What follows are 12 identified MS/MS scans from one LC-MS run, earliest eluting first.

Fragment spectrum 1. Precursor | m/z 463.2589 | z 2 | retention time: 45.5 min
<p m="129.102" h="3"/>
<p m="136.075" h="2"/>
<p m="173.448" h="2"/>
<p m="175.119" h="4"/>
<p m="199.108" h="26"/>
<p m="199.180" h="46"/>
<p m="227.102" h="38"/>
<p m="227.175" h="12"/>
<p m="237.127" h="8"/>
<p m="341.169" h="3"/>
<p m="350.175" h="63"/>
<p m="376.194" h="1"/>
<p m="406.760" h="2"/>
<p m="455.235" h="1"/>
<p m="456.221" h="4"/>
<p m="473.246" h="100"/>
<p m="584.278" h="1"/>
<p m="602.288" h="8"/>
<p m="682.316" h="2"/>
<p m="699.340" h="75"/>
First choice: IIPEPSNR, 0.99
Modified residues: none; Bond coverage: 5 of 7; Source protein: ABC transporter, substrate-binding protein, family 5 (CLOSTASPAR_00787, C0CUY6); Position in protein: 273-280
Assignments: 473.25 y4; 699.34 y6; 350.18 y6 2+; 199.18 a2; 227.10 internal PE; 199.11 internal PE-CO; 227.18 b2; 237.13 y4 2+; 602.29 y5; 175.12 y1; 456.22 y4-NH3; 341.17 y6-H2O 2+; 682.32 y6-NH3; 376.19 y3; 455.24 y4-H2O; 584.28 y5-H2O

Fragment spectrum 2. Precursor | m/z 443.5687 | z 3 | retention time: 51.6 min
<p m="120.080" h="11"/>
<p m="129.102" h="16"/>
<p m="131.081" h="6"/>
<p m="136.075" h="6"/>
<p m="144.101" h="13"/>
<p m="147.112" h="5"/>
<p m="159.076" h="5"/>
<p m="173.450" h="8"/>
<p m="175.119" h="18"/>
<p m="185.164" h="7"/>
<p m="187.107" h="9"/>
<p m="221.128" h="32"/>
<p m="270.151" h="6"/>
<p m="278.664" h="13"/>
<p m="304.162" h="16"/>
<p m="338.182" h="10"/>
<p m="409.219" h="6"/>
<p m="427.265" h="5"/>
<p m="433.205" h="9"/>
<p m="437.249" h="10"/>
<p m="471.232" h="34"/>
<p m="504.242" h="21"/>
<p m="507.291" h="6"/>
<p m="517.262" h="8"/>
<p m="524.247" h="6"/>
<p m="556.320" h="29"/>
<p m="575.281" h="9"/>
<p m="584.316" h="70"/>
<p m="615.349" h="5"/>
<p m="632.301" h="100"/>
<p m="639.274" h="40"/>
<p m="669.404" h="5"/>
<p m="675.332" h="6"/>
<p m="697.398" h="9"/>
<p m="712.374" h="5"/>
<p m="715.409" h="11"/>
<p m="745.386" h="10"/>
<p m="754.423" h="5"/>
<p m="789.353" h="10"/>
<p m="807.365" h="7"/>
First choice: ARDQLIGAAEER, 0.99
Modified residues: none; Bond coverage: 8 of 11; Source protein: 4Fe-4S dicluster domain-containing protein (WMQ36_04375, A0ABV1D2H3); Position in protein: 453-464
Assignments: 632.30 y6; 584.32 b5; 471.23 b4; 556.32 a5; 504.24 y4; 175.12 y1; 304.16 y2; 745.39 y7; 433.21 y3; 575.28 y5; 697.40 b6; 669.40 a6; 754.42 b7

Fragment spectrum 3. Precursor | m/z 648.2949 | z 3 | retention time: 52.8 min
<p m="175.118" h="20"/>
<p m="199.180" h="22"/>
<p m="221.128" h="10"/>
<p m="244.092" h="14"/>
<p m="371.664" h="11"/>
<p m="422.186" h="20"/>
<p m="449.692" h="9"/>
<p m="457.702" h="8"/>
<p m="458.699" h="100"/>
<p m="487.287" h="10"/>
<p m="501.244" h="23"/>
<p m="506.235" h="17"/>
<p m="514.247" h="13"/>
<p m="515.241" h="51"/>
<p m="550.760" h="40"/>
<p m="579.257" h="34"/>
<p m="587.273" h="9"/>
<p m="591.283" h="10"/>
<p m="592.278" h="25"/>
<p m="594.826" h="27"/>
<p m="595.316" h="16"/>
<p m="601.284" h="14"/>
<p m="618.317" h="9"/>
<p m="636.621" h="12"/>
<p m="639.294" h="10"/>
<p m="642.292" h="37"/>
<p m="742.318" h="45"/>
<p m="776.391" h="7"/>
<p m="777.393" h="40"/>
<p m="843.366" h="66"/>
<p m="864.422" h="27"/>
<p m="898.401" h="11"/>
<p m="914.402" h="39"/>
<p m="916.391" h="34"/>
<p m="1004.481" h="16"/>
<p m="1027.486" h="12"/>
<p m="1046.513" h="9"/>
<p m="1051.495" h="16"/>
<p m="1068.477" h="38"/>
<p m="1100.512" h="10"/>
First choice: FSDRHTGDLATYC[+58.0055]KDR, 0.90
Source protein: Glyoxylate carboligase (ABID13_002831, A0AA41K554); Position in protein: 278-293
Assignments: 458.70 b8 2+; 843.37 y6; 515.24 b9 2+; 742.32 y5; 550.76 b10 2+; 914.40 y7; 642.29 prec-H2O 3+; 579.26 y4; 916.39 b8; 592.28 b11-H2O 2+; 175.12 y1; 422.19 y6 2+; 506.24 b4; 601.28 b11 2+; 514.25 y8 2+; 1027.49 y8; 898.40 y15 2+; 371.66 y5 2+; 1100.51 b10; 449.69 b8-H2O 2+; 457.70 y7 2+

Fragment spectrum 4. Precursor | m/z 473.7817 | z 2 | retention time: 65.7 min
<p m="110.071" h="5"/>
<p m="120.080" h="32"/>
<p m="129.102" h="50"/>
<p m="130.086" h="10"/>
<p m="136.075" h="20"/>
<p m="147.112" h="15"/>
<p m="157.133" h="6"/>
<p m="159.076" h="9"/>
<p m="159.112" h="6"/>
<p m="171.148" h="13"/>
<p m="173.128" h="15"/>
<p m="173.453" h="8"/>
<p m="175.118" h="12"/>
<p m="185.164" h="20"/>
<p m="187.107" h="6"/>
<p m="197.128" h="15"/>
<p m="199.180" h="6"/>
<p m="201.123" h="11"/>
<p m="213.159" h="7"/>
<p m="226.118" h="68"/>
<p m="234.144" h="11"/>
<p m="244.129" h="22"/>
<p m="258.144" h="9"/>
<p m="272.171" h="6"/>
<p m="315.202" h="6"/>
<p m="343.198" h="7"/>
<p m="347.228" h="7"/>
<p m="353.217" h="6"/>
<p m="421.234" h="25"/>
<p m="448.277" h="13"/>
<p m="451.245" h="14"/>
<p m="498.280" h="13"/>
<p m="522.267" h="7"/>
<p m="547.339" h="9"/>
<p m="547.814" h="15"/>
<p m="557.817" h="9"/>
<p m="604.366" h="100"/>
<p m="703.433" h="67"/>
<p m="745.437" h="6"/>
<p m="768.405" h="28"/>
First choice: GSVVGVTLSK, 0.99
Modified residues: none; Bond coverage: 7 of 9
Assignments: 604.37 y6; 226.12 b3-H2O; 703.43 y7; 129.10 y1-H2O; 244.13 b3; 147.11 y1; 173.13 internal VT-CO; 448.28 y4; 234.14 y2; 201.12 internal VT; 130.09 y1-NH3; 547.34 y5; 258.14 internal GVT; 347.23 y3; 343.20 b4; 187.11 internal SV; 159.11 internal SV-CO; 315.20 a4

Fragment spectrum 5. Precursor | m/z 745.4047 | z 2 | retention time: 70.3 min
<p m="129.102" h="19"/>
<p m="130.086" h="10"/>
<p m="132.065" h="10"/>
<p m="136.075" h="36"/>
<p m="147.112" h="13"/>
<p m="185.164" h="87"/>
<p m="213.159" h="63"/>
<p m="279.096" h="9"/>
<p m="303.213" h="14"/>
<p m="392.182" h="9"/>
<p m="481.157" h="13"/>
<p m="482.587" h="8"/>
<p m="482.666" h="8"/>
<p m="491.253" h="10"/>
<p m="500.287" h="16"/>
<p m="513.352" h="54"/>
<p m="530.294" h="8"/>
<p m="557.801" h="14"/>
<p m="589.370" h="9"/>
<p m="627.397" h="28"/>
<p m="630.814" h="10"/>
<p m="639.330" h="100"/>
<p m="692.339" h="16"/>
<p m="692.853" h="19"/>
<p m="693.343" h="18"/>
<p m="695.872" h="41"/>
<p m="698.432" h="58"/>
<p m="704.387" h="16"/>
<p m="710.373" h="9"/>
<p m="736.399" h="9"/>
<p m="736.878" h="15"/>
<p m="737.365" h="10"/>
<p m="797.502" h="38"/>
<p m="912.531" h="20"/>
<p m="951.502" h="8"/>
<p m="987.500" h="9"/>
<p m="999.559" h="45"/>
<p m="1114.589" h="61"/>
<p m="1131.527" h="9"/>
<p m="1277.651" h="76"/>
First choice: VLYDSDVANPIRK, 0.99
Modified residues: none; Bond coverage: 11 of 12; Source protein: Iron hydrogenase small subunit (CLOSTASPAR_04877, C0D6I0); Position in protein: 85-97
Assignments: 639.33 y11 2+; 185.16 a2; 1277.65 y11; 213.16 b2; 1114.59 y10; 698.43 y6; 513.35 y4; 999.56 y9; 695.87 y12 2+; 797.50 y7; 136.08 imm(Y); 627.40 y5; 912.53 y8; 129.10 y1-H2O; 500.29 y9 2+; 557.80 y10 2+; 303.21 y2; 481.16 internal YDSD; 147.11 y1; 130.09 y1-NH3; 491.25 b4; 630.81 y11-NH3 2+; 279.10 internal YD; 736.40 prec-H2O 2+; 392.18 internal LYD

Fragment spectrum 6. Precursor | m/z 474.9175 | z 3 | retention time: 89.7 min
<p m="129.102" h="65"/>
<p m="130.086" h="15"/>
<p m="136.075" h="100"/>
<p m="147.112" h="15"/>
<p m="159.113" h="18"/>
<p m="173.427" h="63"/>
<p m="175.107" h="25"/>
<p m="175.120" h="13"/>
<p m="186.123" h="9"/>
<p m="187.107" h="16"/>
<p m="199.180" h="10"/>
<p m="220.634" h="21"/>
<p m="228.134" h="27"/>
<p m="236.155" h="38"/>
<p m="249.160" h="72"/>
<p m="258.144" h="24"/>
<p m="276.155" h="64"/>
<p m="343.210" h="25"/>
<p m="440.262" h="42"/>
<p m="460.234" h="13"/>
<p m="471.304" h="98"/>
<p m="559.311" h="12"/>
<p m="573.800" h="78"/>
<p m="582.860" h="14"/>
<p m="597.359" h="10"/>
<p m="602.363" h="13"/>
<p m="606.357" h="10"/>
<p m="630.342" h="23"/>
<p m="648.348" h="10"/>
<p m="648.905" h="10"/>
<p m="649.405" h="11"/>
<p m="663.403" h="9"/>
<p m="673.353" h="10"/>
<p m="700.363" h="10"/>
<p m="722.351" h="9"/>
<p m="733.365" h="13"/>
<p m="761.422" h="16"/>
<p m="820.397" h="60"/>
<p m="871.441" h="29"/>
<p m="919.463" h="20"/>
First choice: YLGGLVSWRDEK, 0.99
Modified residues: none; Bond coverage: 7 of 11; Source protein: ABC transporter, ATP-binding protein (CLOSTASPAR_02144, C0CYR7); Position in protein: 391-402
Assignments: 136.08 imm(Y); 573.80 y10 2+; 249.16 a2; 129.10 y1-H2O; 276.16 y2; 820.40 y6; 228.13 internal LGG; 258.14 y2-H2O; 630.34 y11 2+; 919.46 y7; 159.11 internal VS-CO; 187.11 internal VS; 147.11 y1; 130.09 y1-NH3; 460.23 y7 2+; 733.37 y5

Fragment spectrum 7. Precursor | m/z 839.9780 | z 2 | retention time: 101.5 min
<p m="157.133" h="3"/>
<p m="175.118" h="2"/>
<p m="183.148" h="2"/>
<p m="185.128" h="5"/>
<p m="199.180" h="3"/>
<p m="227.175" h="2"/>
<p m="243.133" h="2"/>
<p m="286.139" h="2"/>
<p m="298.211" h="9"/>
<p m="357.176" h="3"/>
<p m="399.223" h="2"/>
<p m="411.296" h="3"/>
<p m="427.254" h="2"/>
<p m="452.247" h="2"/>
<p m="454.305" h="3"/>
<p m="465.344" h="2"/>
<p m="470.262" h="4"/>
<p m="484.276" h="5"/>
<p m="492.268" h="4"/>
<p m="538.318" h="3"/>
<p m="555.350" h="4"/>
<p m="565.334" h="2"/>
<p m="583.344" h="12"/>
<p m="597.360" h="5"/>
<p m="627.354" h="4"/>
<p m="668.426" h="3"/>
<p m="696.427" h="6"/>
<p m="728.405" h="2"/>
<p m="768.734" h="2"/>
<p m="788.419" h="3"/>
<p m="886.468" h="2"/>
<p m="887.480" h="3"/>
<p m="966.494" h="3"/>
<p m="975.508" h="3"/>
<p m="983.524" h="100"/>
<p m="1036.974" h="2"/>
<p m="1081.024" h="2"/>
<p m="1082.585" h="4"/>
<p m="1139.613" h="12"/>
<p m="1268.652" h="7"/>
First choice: AILIEGVPGTTPQINR, 0.99
Modified residues: none; Bond coverage: 10 of 15; Source protein: Sugar ABC transporter substrate-binding protein (WMQ36_10200, A0ABV1D6I1); Position in protein: 203-218
Assignments: 983.52 y9; 1139.61 y11; 298.21 b3; 1268.65 y12; 696.43 b7; 597.36 b6; 185.13 b2; 492.27 y9 2+; 627.35 y5; 1082.59 y10; 966.49 y9-NH3; 157.13 a2; 411.30 b4; 357.18 internal PGTT; 199.18 internal IL-CO; 175.12 y1; 243.13 internal IE; 886.47 y8; 399.22 internal IEGV; 286.14 internal EGV; 728.41 y6; 227.18 internal IL

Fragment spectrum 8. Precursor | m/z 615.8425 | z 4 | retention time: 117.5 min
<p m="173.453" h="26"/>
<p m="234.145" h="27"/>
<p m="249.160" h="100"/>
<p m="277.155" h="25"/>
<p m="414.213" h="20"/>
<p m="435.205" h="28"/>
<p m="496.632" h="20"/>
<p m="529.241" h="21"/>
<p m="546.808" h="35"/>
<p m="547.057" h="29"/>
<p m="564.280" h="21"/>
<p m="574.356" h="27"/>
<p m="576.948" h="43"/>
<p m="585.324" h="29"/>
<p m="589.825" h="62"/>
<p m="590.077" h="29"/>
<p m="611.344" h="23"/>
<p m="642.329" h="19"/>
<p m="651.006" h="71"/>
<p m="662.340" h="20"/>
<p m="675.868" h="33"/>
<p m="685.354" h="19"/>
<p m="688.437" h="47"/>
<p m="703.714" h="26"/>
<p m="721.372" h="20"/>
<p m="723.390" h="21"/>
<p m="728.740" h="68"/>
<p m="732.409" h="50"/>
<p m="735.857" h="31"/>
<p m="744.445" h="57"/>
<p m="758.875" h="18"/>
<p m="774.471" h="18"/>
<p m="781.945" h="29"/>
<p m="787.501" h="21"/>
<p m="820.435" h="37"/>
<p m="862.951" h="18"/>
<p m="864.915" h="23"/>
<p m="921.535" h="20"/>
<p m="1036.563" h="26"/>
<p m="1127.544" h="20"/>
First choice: YIHDLKQVLEGKDFSINIISK, 0.99
Modified residues: none; Bond coverage: 13 of 20
Assignments: 249.16 a2; 728.74 y19 3+; 732.41 y13 2+; 546.81 y19 4+; 675.87 y12 2+; 781.95 y14 2+; 547.06 y19 4+ iso1; 234.15 y2; 574.36 y5; 1036.56 y9; 277.16 b2; 611.34 y11 2+; 529.24 b4; 414.21 b3; 921.54 y8; 642.33 b5; 774.47 y7

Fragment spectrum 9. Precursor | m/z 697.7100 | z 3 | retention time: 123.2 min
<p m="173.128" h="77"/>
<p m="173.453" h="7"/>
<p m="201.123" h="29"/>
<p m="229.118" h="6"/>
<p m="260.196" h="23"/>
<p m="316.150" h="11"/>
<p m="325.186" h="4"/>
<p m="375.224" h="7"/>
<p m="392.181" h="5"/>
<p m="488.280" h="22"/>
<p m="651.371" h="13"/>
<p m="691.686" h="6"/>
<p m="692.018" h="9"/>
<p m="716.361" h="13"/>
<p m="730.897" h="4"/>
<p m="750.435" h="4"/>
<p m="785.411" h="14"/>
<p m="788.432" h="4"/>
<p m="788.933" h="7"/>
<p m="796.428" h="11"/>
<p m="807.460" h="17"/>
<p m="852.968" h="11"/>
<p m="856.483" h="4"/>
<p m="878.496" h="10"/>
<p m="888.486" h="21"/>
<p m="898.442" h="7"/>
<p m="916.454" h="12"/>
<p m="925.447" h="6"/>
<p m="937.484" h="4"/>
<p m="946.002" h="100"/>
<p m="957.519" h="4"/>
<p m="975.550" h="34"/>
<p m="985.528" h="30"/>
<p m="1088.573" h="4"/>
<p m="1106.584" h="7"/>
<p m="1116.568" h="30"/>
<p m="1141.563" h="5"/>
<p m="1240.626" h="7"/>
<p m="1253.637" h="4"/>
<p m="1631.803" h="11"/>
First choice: TVDALSRLEMPAGVYIDIK, 0.99
Modified residues: none; Bond coverage: 13 of 18; Source protein: Small ribosomal subunit protein uS10 (rpsJ, A0A3E2V8E0); Position in protein: 83-101
Assignments: 946.00 y17 2+; 173.13 a2; 975.55 y9; 985.53 b9; 1116.57 b10; 201.12 b2; 260.20 y2; 488.28 y9 2+; 888.49 y16 2+; 807.46 y7; 651.37 y5; 852.97 y15 2+; 316.15 b3; 796.43 y14 2+; 878.50 y8; 375.22 y3; 1106.58 y10; 229.12 internal ID; 392.18 internal YID; 325.19 internal PAGV; 856.48 b8; 750.44 y6; 937.48 y17-NH3 2+; 1088.57 y10-H2O

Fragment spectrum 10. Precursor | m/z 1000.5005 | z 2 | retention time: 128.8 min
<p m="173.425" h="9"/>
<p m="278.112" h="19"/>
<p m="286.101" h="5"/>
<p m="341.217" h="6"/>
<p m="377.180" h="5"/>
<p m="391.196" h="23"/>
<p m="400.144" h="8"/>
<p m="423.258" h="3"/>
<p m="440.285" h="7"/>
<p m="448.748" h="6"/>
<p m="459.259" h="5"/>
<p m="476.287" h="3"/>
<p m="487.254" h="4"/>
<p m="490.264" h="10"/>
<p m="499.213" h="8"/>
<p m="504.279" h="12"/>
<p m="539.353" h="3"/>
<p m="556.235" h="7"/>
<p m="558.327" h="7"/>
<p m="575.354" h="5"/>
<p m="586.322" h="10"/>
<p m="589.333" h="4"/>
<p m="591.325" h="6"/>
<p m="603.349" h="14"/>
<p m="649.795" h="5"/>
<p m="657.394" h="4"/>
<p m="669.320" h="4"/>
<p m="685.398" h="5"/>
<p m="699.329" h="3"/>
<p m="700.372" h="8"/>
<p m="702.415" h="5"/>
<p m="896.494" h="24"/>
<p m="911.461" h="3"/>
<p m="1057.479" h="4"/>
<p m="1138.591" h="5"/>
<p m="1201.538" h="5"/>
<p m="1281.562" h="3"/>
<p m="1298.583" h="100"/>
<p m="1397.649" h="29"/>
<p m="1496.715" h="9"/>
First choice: YNLLVVPGSSFAC[+58.0055]PGYVR, 0.90
Assignments: 1298.58 y12; 1397.65 y13; 391.20 b3; 278.11 b2; 603.35 b5; 504.28 b4; 586.32 b5-NH3; 1496.72 y14; 440.29 internal NLLV; 591.33 y5; 341.22 internal NLL; 702.42 b6; 685.40 b6-NH3; 575.35 a5; 1201.54 y11; 649.80 y12 2+; 487.25 b4-NH3; 1057.48 y9; 1281.56 y12-NH3; 699.33 y13 2+; 476.29 a4

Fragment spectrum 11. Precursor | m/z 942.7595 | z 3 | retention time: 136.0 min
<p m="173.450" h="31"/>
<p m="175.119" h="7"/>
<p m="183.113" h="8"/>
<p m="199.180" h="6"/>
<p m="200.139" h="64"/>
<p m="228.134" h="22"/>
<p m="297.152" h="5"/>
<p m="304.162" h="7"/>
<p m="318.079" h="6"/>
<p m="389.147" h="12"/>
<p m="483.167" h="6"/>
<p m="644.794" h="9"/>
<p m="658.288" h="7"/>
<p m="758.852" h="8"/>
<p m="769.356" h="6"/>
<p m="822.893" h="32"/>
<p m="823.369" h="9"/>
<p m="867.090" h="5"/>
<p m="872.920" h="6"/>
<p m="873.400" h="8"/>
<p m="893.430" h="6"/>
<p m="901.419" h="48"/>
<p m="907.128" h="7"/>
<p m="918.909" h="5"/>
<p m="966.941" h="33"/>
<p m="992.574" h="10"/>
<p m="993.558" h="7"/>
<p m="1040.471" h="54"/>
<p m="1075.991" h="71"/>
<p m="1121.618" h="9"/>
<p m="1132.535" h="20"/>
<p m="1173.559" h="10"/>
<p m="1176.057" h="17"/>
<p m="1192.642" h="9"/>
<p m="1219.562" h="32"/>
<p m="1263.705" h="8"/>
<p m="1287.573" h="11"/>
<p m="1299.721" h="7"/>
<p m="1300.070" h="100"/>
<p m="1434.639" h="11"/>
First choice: NIC[+58.0055]SSLAFMGVEIDDEANNVRGEER, 0.90
Source protein: butyrate kinase (ackA, C0D054); Position in protein: 343-367
Assignments: 1300.07 y23 2+; 1075.99 y19 2+; 200.14 a2; 1040.47 y18 2+; 901.42 y16 2+; 966.94 y17 2+; 1219.56 y22 2+; 228.13 b2; 1132.54 y20 2+; 1176.06 y21 2+; 389.15 b3; 1173.56 y10; 823.37 y14 2+; 644.79 y11 2+; 758.85 y13 2+; 304.16 y2; 658.29 b6-H2O; 175.12 y1

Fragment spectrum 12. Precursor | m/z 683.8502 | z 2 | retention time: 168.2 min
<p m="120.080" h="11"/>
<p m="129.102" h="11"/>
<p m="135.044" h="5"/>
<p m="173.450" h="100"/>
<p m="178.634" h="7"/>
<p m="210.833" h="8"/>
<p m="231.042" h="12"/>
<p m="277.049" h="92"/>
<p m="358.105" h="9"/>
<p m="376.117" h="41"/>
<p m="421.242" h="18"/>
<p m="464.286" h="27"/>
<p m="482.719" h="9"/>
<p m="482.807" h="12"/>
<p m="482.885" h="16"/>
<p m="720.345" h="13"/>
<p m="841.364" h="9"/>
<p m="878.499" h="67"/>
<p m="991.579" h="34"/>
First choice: C[+58.0055]DVLSDVIGLFK, 0.90
Source protein: HAD superfamily hydrolase (TIGR01509 family) (ABID13_003545, A0AA41FKZ8); Position in protein: 206-217
Assignments: 277.05 b2; 878.50 y8; 376.12 b3; 991.58 y9; 464.29 y4; 129.10 y1-H2O; 120.08 imm(F); 358.11 b3-H2O

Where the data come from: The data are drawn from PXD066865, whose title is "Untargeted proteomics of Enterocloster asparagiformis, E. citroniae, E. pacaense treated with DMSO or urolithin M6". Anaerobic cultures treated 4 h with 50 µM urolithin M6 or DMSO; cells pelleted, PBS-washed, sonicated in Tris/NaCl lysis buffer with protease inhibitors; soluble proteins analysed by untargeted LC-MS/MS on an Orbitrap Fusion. Recorded for this sample: material: cell lysate; treatment: vehicle (DMSO); time: 4 h. The digestion used trypsin. The instrument was Orbitrap Fusion.